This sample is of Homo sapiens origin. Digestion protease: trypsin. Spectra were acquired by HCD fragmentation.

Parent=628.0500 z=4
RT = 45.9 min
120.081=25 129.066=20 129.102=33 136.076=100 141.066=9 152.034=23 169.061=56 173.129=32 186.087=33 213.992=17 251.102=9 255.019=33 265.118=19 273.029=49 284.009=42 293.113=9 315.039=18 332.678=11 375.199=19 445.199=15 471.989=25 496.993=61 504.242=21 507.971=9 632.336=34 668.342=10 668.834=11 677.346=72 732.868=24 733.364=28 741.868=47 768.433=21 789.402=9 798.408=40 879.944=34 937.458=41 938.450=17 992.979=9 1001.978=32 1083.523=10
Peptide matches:
* GQGTYEDYLEGFRVFDKEGNGK: very likely
Modified residues: none | Monoisotopic mass: 2508.1557 Da | Error: +6.0 ppm | Source protein: Myosin light chain 6B (MYL6B, P14649) | Stretches of unproven order: G1-Q2, G3-Y5, G11-D16, G19-K22
Peaks accounted for: imm(F) 120.081; y1-H2O+ 129.102; imm(Y) 136.076; b2-NH3+ 169.061; b2+ 186.087; internal TY 265.118; internal YE 293.113; y4+ 375.199; y5+ 504.242; y6+ 632.336; y12-H2O++ 668.342; y12-NH3++ 668.834; y12++ 677.346; y13-H2O++ 732.868; y13-NH3++ 733.364; y13++ 741.868; y14-H2O++ 789.402; y14++ 798.408; y15++ 879.944; y16++ 937.458; y17-H2O++ 992.979; y17++ 1001.978